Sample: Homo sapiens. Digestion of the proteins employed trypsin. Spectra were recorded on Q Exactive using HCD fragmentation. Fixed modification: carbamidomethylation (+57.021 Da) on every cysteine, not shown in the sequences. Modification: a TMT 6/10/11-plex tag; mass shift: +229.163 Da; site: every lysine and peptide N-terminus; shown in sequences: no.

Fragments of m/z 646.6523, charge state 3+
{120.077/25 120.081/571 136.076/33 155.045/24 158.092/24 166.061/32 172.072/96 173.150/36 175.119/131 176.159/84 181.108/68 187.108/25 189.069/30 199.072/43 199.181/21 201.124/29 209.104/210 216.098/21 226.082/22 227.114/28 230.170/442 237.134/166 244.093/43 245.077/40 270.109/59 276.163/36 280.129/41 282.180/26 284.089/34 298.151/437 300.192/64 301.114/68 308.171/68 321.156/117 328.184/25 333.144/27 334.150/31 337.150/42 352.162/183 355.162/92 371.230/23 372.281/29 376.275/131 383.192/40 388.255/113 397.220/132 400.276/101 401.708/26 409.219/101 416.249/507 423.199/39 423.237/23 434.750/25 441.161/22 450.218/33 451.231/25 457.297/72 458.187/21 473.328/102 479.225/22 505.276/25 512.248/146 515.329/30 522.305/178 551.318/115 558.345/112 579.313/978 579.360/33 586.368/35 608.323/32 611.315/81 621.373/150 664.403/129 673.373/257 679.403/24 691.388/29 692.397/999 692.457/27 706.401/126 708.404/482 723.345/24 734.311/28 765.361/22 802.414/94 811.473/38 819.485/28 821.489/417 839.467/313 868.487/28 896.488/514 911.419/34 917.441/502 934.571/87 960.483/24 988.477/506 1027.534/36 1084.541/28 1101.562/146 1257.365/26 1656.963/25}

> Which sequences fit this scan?
WYLFGMGNEVDVHAA
Posterior probability: 99%

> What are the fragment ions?
298.151 -> y3, 397.220 -> y4, 512.248 -> y5, 611.315 -> y6, 911.419 -> y9, 416.249 -> b1, 579.313 -> b2, 692.397 -> b3, 839.467 -> b4, 896.488 -> b5, 1027.534 -> b6, 1084.541 -> b7, 388.255 -> a1, 551.318 -> a2, 664.403 -> a3, 811.473 -> a4, 868.487 -> a5, 172.072 -> int GN, 181.108 -> int HA-CO, 189.069 -> int GM, 209.104 -> int HA, 216.098 -> int NE-CO, 226.082 -> int NE-H2O, 237.134 -> int VH, 244.093 -> int NE, 301.114 -> int GNE, 308.171 -> int VHA, 352.162 -> int DVH, 423.199 -> int DVHA, 451.231 -> int VDVH, 458.187 -> int NEVD, 120.081 -> imm F, 136.076 -> imm Y, 230.170 -> cleaved tag

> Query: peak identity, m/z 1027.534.
For m/z 1027.534, the assignment is b6: the first 6 residues (WYLFGM), charge 1+.

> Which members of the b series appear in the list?
b1, b2, b3, b4, b5, b6 and b7.